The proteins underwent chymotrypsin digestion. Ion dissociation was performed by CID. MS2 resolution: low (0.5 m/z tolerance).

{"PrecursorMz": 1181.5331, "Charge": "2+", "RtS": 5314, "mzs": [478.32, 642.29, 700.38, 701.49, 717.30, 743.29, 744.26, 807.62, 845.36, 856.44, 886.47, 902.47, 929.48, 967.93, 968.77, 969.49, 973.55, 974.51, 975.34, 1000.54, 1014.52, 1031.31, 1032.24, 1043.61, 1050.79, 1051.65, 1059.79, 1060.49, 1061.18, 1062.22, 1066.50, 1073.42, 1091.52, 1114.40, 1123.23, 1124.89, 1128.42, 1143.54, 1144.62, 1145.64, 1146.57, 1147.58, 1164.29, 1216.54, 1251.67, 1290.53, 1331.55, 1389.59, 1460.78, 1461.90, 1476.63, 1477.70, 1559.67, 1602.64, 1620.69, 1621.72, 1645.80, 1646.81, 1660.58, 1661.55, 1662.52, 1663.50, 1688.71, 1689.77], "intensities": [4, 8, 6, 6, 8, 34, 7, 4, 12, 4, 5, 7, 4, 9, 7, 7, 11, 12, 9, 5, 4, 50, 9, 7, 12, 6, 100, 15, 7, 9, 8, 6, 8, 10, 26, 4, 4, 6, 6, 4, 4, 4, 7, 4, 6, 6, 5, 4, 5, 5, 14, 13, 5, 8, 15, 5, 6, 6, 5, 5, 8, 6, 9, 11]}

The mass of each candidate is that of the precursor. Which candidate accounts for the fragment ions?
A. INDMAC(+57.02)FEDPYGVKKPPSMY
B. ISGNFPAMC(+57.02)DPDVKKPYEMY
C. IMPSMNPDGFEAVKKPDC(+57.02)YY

Best fit: C

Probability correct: 0.99
Ion assignments:
| m/z | ion |
|---|---|
| 717.30 | y5 |
| 743.29 | a7 |
| 845.36 | y6 |
| 886.47 | b8 |
| 973.55 | y7 |
| 1059.79 | y18^2 |
| 1073.42 | b10-NH3 |
| 1143.54 | y9 |
| 1290.53 | b12 |
| 1389.59 | b13 |
| 1476.63 | y12 |
| 1477.70 | y12 iso1 |
| 1645.80 | b15 |
| 1646.81 | b15 iso1 |
| 1688.71 | y14 |
| 1689.77 | y14 iso1 |